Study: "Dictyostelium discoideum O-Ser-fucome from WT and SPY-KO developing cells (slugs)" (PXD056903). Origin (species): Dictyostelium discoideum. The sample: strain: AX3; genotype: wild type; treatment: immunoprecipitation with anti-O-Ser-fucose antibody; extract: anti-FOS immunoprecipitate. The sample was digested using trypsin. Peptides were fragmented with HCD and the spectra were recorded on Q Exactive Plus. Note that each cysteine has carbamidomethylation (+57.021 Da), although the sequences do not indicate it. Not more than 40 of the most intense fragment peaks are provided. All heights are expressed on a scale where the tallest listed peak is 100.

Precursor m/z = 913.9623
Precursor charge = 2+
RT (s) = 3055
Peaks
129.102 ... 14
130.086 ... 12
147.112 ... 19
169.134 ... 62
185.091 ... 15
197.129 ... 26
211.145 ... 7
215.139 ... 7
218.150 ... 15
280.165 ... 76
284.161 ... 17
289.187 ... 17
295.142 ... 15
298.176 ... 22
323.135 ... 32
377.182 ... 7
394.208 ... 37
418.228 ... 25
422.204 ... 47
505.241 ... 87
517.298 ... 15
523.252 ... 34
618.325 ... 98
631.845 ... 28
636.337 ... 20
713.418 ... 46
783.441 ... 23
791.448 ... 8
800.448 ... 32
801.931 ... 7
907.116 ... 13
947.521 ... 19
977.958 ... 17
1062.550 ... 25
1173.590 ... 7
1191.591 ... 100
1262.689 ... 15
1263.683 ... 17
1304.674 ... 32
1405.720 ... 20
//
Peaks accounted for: 1191.59 (y11) | 618.33 (b6-H2O) | 505.24 (b5-H2O) | 280.17 (PVT-H2O internal) | 169.13 (PV-CO internal) | 422.20 (b4) | 713.42 (y7) | 394.21 (a4) | 523.25 (b5) | 323.14 (b3) | 1304.67 (y12) | 800.45 (y8) | 197.13 (PV internal) | 1062.55 (y10) | 418.23 (y4) | 298.18 (PVT internal) | 636.34 (b6) | 1405.72 (y13) | 147.11 (y1) | 947.52 (y9) | 289.19 (y3) | 284.16 (SPV internal) | 295.14 (a3) | 218.15 (y2) | 517.30 (y5) | 185.09 (SP internal) | 129.10 (y1-H2O) | 130.09 (y1-NH3) | 215.14 (TI internal)
Call: [Gln->pyro-Glu]-QNPVTIEDFSPVVEAAK
Confidence: 0.99
Modified residues: cyclisation to pyroglutamate on the N-terminus; Calculated mass: 1825.9098 Da; Precursor error: +0.1 ppm; Intensity explained: 87%; Cleavages seen: 13 of 16; Organism: Dictyostelium discoideum; Order taken from the database: Q1-P3, P11-V12